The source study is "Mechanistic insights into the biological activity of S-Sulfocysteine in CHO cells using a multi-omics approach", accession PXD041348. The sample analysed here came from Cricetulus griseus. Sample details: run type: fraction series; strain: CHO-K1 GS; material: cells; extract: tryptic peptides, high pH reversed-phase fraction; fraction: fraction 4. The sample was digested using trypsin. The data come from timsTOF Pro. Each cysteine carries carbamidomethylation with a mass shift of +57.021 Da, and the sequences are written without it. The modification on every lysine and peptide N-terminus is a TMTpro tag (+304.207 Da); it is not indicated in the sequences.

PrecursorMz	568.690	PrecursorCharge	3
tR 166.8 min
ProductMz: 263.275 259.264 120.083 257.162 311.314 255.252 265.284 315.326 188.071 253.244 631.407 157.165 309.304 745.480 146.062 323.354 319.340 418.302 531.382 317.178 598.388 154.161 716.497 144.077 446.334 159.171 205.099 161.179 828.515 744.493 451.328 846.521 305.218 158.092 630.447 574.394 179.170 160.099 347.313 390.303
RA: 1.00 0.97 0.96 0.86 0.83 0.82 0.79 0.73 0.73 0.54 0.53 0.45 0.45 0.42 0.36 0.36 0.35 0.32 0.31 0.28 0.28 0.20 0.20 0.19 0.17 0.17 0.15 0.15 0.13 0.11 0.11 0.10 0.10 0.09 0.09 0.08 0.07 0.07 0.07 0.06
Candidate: IIVDTFLFK (high)
Calculated monoisotopic mass: 1703.0519 Da; Share of listed intensity explained: 19%; Cleavages seen: 7 of 8; From protein: Isopentenyl-diphosphate Delta-isomerase 1 (Idi1, G3GR90); Position in protein: 257-265; Neutral mass: 1703.048 Da; Residues whose order the peaks leave open: F6-L7
What each peak is:
| m/z | ion |
|---|---|
| 120.083 | immonium F |
| 390.303 | a1 |
| 418.302 | b1 |
| 451.328 | y1 |
| 531.382 | b2 |
| 598.388 | y2 |
| 630.447 | b3 |
| 745.480 | b4 |
| 828.515 | b5-H2O |
| 846.521 | b5 |